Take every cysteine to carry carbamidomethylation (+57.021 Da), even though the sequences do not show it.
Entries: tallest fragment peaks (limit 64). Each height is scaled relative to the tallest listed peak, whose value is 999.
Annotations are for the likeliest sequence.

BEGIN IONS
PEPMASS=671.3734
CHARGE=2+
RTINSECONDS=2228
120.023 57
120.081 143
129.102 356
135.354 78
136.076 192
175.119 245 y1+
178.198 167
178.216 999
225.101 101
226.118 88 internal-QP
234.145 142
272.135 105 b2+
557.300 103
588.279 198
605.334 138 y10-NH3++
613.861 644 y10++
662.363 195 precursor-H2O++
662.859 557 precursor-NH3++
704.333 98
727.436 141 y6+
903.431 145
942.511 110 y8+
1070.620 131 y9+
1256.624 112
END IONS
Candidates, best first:
- DRKSQPVGLWR (prob. 0.99)
Mods: none
Calculated mass: 1340.7313 Da
Error: +0.7 ppm
Intensity explained: 45%
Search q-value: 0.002
Organism: Macaca mulatta
Neutral mass: 1340.732 Da

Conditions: The material is from Macaca mulatta. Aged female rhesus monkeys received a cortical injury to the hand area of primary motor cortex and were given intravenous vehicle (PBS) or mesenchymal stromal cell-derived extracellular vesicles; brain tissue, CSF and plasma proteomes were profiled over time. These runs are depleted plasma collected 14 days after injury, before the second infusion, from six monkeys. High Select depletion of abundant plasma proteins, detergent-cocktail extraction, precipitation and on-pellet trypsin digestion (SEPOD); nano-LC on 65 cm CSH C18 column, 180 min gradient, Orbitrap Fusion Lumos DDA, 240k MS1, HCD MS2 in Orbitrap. Sample details: material: depleted plasma; health: cortical injury of primary motor cortex; time: 14 days after injury (before second infusion). Protein cleavage by trypsin. Precursors were fragmented using HCD; instrument: Orbitrap Fusion Lumos.